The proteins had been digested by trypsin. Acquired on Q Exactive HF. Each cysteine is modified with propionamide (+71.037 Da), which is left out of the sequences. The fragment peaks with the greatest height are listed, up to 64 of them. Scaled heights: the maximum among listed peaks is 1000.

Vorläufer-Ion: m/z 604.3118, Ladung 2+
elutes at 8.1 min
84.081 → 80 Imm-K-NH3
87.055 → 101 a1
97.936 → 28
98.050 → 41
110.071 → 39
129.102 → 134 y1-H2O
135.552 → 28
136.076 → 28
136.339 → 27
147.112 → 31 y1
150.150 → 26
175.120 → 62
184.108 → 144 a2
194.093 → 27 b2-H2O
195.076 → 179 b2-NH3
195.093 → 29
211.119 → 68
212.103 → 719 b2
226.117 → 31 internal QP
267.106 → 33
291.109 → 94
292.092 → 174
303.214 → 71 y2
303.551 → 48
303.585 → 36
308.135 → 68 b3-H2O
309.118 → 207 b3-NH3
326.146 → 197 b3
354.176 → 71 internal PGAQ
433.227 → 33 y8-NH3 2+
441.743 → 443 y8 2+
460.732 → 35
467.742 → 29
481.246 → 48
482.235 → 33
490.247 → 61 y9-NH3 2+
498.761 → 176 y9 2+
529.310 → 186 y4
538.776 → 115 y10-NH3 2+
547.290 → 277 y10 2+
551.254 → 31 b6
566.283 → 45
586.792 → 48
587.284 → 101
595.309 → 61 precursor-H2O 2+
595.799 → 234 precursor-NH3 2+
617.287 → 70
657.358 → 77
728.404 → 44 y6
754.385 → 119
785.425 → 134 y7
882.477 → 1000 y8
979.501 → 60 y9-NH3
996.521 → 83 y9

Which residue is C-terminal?
Residue: lysine (K).

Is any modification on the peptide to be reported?
No, none.

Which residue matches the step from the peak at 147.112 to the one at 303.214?
Delta = 156.102; match: arginine (R) (residue mass 156.101).

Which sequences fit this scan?
NPNPGAQPERK (confidence 0.99)

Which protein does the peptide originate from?
Alpha-2-antiplasmin (SERPINF2, P28800), residues 436 to 446.

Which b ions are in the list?
b2, b3 and b6.

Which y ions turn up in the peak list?
y1, y2, y4, y6, y7, y8, y9 and y10.

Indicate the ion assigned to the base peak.
m/z 882.477 is identified as y8, representing the last 8 residues (PGAQPERK), charge 1+.